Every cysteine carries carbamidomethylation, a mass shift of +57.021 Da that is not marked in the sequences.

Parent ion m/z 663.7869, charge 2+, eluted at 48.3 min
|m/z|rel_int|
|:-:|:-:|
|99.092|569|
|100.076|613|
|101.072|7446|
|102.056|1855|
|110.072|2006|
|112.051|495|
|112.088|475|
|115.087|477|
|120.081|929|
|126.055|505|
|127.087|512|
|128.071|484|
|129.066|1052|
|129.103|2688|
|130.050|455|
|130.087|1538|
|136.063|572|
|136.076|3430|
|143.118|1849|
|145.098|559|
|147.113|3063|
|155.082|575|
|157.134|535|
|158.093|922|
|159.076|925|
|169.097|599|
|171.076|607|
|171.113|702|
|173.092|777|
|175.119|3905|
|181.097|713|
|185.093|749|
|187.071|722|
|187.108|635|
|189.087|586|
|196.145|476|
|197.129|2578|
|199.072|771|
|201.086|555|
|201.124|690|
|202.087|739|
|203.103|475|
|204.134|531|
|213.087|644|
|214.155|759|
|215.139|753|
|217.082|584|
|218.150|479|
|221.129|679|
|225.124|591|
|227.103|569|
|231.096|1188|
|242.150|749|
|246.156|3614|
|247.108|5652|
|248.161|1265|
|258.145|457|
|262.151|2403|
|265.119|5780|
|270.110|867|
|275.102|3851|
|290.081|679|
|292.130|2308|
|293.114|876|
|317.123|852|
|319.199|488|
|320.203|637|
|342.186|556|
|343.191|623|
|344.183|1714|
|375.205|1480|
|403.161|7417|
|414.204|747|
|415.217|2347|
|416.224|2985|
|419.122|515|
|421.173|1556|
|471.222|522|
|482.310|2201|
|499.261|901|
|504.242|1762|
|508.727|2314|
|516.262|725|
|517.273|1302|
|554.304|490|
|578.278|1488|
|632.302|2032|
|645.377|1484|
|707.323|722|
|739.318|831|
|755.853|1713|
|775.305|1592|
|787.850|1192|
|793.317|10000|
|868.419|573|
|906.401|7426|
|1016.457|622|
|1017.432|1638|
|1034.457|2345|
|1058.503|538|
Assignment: EYQIECEEAR, probability 99%
Modified residues: only the fixed ones
Elemental formula: C54H83N15O22S
Monoisotopic mass: 1325.5558 Da
Precursor mass error: +2.6 ppm
Intensity explained: 49%
Bonds covered: 6 of 9
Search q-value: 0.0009
From protein: Myosin-11 (nmy-1, Q20641)
Residues: 1653-1662
Taxon: Caenorhabditis elegans
Precursor neutral mass: 1325.559 Da
Stretches of unproven order: E1-Y2, E5-C6
Labelled peaks: {"175.119": "y1 +R", "246.156": "y2 +A", "504.242": "y4 +EE", "793.317": "y6 +EC", "906.401": "y7 +I", "1034.457": "y8 +Q", "293.114": "b2 +EY", "421.173": "b3 +Q", "158.093": "y1-NH3", "775.305": "y6-H2O", "1016.457": "y8-H2O", "1017.432": "y8-NH3", "508.727": "y8-H2O(2+)", "275.102": "b2-H2O", "403.161": "b3-H2O", "102.056": "a1", "265.119": "a2", "173.092": "EA-CO internal", "201.086": "EA internal", "214.155": "QI-CO internal", "242.150": "QI internal", "290.081": "EC internal", "292.130": "YQ internal", "419.122": "ECE internal", "101.072": "Imm-Q", "112.088": "Imm-R-NH3", "136.076": "Imm-Y"}

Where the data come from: Species in the dataset: Caenorhabditis elegans and Homo sapiens. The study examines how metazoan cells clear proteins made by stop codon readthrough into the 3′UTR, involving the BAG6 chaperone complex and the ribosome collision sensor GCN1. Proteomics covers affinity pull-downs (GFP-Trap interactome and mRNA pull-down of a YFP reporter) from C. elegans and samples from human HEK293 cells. Proteolytic enzyme: trypsin. Run on Q Exactive HF, fragmented with HCD.